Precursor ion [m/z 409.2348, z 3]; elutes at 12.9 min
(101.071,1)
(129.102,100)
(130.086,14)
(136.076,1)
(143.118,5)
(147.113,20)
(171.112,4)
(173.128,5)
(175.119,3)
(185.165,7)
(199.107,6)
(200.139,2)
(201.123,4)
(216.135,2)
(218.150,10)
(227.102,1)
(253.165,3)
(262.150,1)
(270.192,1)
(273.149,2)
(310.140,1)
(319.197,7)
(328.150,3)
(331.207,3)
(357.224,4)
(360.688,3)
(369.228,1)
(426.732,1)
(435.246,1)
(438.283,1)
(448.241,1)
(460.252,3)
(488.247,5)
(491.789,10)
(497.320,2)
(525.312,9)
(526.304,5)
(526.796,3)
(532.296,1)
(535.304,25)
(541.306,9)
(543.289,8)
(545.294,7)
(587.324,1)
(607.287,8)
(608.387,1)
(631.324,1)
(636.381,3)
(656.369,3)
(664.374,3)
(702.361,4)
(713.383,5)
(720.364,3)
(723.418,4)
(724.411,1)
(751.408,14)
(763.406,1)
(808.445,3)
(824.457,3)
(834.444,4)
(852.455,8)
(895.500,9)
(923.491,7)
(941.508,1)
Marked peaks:
- 129.102: a1
- 535.304: y10++
- 147.113: y1
- 130.086: y1-NH3
- 218.150: y2
- 491.789: y9++
- 852.455: y8-NH3
- 319.197: y3
- 545.294: y5
- 199.107: int(PE-CO)
- 713.383: y7
- 526.304: y10-H2O++
- 357.224: int(SIR)
- 201.123: y2-NH3
- 664.374: b6-NH3
- 526.796: y10-NH3++
- 328.150: int(PET)
- 200.139: y2-H2O
- 273.149: y5++
- 216.135: a2
- 310.140: int(PET-H2O)
- 227.102: int(PE)
- 438.283: int(IRPA)
- 270.192: int(IR)
- 426.732: y8-NH3++
- 435.246: y8++
- 448.241: y4
Match: [Carbamidomethyl]-VSIRPAPETAK, probability 90%
PTMs: carbamidomethylation on the N-terminus
Calculated monoisotopic mass: 1224.6826 Da
Backbone bonds with an ion: 9 of 10
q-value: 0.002
Order taken from the database: P5-A6

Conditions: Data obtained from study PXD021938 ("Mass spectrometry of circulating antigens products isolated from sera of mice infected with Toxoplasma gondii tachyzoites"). Conditions of this sample: organism: Mus musculus infected with Toxoplasma gondii; material: serum; treatment: infection with T. gondii RH tachyzoites; time: 60 h post-infection; extract: immunoprecipitation with anti-ESA mouse serum, SDS-PAGE. Cleavage enzyme: trypsin. Instrument = Q Exactive HF.